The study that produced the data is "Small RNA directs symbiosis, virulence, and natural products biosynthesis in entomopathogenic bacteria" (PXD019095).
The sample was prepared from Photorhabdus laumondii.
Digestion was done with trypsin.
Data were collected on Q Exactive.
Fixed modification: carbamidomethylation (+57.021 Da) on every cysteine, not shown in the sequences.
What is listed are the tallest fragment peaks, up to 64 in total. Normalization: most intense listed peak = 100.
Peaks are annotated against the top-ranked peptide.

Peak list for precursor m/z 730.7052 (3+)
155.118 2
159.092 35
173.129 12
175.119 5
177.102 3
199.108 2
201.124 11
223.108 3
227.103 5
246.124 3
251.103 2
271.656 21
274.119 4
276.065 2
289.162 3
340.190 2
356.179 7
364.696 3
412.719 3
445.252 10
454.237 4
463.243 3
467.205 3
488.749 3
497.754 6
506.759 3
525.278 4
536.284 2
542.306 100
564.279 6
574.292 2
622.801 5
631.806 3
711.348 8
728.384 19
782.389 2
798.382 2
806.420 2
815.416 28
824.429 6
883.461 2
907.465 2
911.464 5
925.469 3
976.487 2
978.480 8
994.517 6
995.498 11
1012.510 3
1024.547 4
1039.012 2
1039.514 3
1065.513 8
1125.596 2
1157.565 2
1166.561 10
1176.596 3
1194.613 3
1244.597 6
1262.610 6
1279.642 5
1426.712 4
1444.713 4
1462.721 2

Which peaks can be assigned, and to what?
y(1)+ (175.119) | y(4)+ (445.252) | y(5)+ (542.306) | y(5)++ (271.656) | y(6)+ (728.384) | y(6)++ (364.696) | y(7)+ (815.416) | y(8)+ (978.480) | y(9)+ (1065.513) | y(10)+ (1166.561) | y(11)+ (1279.642) | y(12)+ (1426.712) | y(13)++ (782.389) | y(17)++ (995.498) | y(18)++ (1039.012) | b(2)+ (201.124) | b(8)+ (911.464) | b(9)+ (1024.547) | b(10)+ (1125.596) | b(13)+ (1462.721) | y(5)-NH3+ (525.278) | y(6)-NH3++ (356.179) | y(11)-NH3+ (1262.610) | y(11)-NH3++ (631.806) | b(11)-H2O+ (1194.613) | b(13)-H2O+ (1444.713) | a(2)+ (173.129) | a(8)+ (883.461) | int(PE-CO) (199.108) | int(SY-CO) (223.108) | int(PE) (227.103) | int(SW-CO) (246.124) | int(SY) (251.103) | int(SW) (274.119) | int(PEL) (340.190) | int(PELSH) (564.279) | int(PELSHF) (711.348) | immonium W (159.092) | y(18)++ 13C (1039.514)

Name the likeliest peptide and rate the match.
LSPELSHFLTSYSWPGNVR
P(correct): 0.99

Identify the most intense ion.
The signal at m/z 542.306 corresponds to y(5)+, namely the last 5 residues (PGNVR), charge 1+.